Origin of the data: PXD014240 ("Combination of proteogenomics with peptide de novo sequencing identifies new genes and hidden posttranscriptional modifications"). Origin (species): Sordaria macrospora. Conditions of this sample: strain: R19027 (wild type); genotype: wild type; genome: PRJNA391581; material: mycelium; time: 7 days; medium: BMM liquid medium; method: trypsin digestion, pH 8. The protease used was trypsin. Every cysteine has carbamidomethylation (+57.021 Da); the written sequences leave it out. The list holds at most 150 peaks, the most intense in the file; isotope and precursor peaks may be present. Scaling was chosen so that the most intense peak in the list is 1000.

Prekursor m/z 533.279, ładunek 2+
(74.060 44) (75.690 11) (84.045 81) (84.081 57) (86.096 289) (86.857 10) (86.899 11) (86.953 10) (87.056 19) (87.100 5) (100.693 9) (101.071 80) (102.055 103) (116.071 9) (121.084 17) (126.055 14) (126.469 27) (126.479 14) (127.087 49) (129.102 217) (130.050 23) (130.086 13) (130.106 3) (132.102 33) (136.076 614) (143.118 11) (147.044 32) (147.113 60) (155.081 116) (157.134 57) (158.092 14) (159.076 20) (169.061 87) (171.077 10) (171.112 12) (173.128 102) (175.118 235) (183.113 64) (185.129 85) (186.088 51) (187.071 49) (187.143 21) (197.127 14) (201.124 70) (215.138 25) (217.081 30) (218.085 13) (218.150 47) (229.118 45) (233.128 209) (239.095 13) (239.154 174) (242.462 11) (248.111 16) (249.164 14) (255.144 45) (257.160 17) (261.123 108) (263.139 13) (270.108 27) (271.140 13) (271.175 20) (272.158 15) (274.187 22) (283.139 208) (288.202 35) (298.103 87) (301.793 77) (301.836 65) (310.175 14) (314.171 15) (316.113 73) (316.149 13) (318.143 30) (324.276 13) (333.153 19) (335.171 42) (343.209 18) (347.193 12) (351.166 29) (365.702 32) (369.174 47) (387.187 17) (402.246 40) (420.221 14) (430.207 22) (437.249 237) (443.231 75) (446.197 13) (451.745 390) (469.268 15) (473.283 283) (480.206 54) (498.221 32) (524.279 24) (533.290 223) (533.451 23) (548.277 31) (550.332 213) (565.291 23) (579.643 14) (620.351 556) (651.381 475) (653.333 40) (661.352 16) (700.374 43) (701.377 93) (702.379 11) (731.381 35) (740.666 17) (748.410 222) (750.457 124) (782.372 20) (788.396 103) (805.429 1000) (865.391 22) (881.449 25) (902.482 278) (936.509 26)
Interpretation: YPGQFANLR
Conf.: near certain, 99%
PTMs: none
Chemical formula: C49H72N14O13
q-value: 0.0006
Source protein: 4-aminobutyrate aminotransferase (SMACR_01953, A0A8S8ZN27)
Protein positions: 443-451
Neutral mass: 1064.543 Da
Order not shown by the fragments: none
Annotation:
- 175.118: y1
- 288.202: y2
- 402.246: y3
- 473.283: y4
- 620.351: y5
- 748.410: y6
- 805.429: y7
- 902.482: y8
- 451.745: y8²⁺
- 261.123: b2
- 318.143: b3
- 158.092: y1-NH3
- 271.175: y2-NH3
- 731.381: y6-NH3
- 788.396: y7-NH3
- 443.231: y8-NH3²⁺
- 233.128: a2
- 127.087: internal PG-CO
- 155.081: internal PG
- 186.088: internal GQ
- 283.139: internal PGQ
- 333.153: internal GQF
- 430.207: internal PGQF
- 84.045: immonium Q-NH3
- 86.096: immonium L/I
- 87.056: immonium N
- 101.071: immonium Q
- 136.076: immonium Y
Looks chimeric with: EGEVTIYVR (2+), giving b2 187.071, y2 274.187, b3 316.113, y3 437.249, y4 550.332, y5 651.381, y8 936.509